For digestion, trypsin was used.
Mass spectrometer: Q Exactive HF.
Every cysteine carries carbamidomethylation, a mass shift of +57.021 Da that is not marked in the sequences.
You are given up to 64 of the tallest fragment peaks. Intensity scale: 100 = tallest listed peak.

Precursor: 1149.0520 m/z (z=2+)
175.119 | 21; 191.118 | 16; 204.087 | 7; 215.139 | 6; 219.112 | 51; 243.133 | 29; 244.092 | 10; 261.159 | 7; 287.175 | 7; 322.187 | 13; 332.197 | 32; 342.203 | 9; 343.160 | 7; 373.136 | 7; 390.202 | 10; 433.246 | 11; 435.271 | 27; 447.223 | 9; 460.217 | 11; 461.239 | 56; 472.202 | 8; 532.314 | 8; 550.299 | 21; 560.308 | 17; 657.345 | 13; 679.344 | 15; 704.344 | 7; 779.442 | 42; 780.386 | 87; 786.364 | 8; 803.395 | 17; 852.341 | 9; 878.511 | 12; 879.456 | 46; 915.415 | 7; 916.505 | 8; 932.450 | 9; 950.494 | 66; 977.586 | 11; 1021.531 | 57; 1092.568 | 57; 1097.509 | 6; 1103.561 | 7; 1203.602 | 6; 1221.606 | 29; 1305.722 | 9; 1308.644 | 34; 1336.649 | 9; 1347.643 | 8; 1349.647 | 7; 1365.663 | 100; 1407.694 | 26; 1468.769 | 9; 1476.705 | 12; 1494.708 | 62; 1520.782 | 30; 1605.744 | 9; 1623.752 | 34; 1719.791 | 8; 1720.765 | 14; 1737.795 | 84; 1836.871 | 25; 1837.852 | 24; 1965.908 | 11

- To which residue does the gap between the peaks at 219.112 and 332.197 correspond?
  Spacing 113.085 -> leucine or isoleucine (L/I), residue mass 113.084.

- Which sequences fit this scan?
  AFIEVNEEGSEAAAVTEDIFR
How sure: almost certain

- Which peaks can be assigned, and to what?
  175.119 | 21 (y1); 191.118 | 16 (a2); 204.087 | 7 (unassigned); 215.139 | 6 (internal-IE-CO); 219.112 | 51 (b2); 243.133 | 29 (internal-IE); 244.092 | 10 (internal-NE); 261.159 | 7 (internal-FI); 287.175 | 7 (unassigned); 322.187 | 13 (y2); 332.197 | 32 (b3); 342.203 | 9 (internal-IEV); 343.160 | 7 (internal-EVN); 373.136 | 7 (internal-NEE); 390.202 | 10 (internal-FIE); 433.246 | 11 (a4); 435.271 | 27 (y3); 447.223 | 9 (unassigned); 460.217 | 11 (unassigned); 461.239 | 56 (b4); 472.202 | 8 (internal-EVNE); 532.314 | 8 (a5); 550.299 | 21 (y4); 560.308 | 17 (b5); 657.345 | 13 (unassigned); 679.344 | 15 (y5); 704.344 | 7 (unassigned); 779.442 | 42 (unassigned); 780.386 | 87 (y6); 786.364 | 8 (b7-NH3); 803.395 | 17 (b7); 852.341 | 9 (unassigned); 878.511 | 12 (unassigned); 879.456 | 46 (y7); 915.415 | 7 (b8-NH3); 916.505 | 8 (unassigned); 932.450 | 9 (unassigned); 950.494 | 66 (y8); 977.586 | 11 (unassigned); 1021.531 | 57 (y9); 1092.568 | 57 (y10); 1097.509 | 6 (unassigned); 1103.561 | 7 (unassigned); 1203.602 | 6 (y11-H2O); 1221.606 | 29 (y11); 1305.722 | 9 (unassigned); 1308.644 | 34 (y12); 1336.649 | 9 (unassigned); 1347.643 | 8 (y13-H2O); 1349.647 | 7 (unassigned); 1365.663 | 100 (y13); 1407.694 | 26 (unassigned); 1468.769 | 9 (unassigned); 1476.705 | 12 (y14-H2O); 1494.708 | 62 (y14); 1520.782 | 30 (unassigned); 1605.744 | 9 (y15-H2O); 1623.752 | 34 (y15); 1719.791 | 8 (y16-H2O); 1720.765 | 14 (y16-NH3); 1737.795 | 84 (y16); 1836.871 | 25 (y17); 1837.852 | 24 (unassigned); 1965.908 | 11 (y18)